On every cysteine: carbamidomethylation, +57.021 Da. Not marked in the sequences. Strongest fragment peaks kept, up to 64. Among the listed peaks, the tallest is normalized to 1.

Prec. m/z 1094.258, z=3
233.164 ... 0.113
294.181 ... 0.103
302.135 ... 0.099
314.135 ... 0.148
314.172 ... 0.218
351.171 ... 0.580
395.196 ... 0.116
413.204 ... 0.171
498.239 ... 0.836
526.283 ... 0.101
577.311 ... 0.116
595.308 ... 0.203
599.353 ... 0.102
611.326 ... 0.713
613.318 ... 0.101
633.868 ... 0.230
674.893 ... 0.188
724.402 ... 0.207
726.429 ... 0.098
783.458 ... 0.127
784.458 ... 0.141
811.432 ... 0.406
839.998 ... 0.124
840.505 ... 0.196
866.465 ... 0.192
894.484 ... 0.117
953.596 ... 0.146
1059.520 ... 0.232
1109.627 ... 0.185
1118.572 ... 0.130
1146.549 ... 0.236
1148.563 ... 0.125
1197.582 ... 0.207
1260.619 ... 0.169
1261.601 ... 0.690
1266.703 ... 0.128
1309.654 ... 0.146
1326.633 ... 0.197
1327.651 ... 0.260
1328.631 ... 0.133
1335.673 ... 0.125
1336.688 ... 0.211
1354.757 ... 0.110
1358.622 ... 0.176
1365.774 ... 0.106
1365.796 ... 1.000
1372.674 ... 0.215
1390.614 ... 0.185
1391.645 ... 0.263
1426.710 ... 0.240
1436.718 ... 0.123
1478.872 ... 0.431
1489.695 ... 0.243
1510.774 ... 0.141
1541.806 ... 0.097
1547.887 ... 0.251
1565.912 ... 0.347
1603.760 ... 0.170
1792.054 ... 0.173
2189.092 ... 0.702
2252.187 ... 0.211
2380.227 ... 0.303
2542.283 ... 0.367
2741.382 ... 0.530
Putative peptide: (pyro)-QSVWIQNTTERYLLLMSANVLLHNVAKR
Confidence: uncertain
Observed mass: 3279.752 Da
Interpreted peaks: {"294.181": "y5²⁺", "724.402": "y6", "1565.912": "y14", "783.458": "y14²⁺", "839.998": "y15²⁺", "1792.054": "y16", "1326.633": "b11", "1489.695": "b12", "1059.520": "b18²⁺", "1547.887": "y14-H2O", "840.505": "y15²⁺ iso1"}

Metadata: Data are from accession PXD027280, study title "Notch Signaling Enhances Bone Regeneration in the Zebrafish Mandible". Material from Danio rerio was analysed. Experimental condition: material: regenerating mandible tissue. Proteolytic enzyme: trypsin. Instrument of acquisition: Q Exactive HF. These are deconvoluted peaks, so an ion of higher charge, the precursor included, can appear at its 1+ m/z.